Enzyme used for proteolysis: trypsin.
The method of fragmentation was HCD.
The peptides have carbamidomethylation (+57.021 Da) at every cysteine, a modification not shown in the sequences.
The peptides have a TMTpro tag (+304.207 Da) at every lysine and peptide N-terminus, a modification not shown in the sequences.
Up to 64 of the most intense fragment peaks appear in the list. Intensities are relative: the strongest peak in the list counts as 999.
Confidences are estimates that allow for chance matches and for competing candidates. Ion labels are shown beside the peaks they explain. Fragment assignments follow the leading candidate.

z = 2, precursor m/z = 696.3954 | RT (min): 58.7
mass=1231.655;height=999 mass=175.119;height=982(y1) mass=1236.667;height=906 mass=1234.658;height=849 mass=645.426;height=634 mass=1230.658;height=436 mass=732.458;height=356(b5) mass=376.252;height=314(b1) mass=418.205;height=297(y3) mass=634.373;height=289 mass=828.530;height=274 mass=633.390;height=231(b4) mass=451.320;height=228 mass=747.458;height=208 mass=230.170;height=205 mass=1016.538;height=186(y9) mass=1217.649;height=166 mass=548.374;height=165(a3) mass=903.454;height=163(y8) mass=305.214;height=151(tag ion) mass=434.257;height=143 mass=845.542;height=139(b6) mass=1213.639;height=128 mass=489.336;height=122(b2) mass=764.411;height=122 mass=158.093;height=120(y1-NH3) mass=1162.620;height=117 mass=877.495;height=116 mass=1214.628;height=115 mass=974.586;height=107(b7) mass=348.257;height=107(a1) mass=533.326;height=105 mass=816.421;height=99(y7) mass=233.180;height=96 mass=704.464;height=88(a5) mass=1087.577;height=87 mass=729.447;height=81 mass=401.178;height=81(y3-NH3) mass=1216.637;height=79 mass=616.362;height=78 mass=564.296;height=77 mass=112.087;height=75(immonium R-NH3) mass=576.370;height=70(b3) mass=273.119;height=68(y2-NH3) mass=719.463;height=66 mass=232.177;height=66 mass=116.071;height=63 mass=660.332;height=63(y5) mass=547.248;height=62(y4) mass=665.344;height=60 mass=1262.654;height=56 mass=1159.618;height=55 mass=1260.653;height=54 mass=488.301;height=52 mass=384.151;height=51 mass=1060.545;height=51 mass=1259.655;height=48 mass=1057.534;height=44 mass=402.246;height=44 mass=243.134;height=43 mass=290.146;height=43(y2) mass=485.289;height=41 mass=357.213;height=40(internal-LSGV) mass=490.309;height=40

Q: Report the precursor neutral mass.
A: Evaluating 2 × (m/z − 1.00728) gives 1390.776 Da.

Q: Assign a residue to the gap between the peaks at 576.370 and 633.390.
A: Peak-to-peak difference 57.020; matches glycine (G), residue mass 57.021.

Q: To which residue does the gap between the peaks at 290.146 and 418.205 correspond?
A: For a gap of 128.059, the match is glutamine (Q), with residue mass 128.059.

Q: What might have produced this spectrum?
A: ALSGVLEQDR
Estimated probability: 0.99
Other contenders: n/a
Likely interfering peptide: SGDTVLIGAVR/2 at m/z 696.41, with y4 (402.246) | b3 (564.296) | b4 (665.344) | b5 (764.411) | y8 (828.530) | b6 (877.495)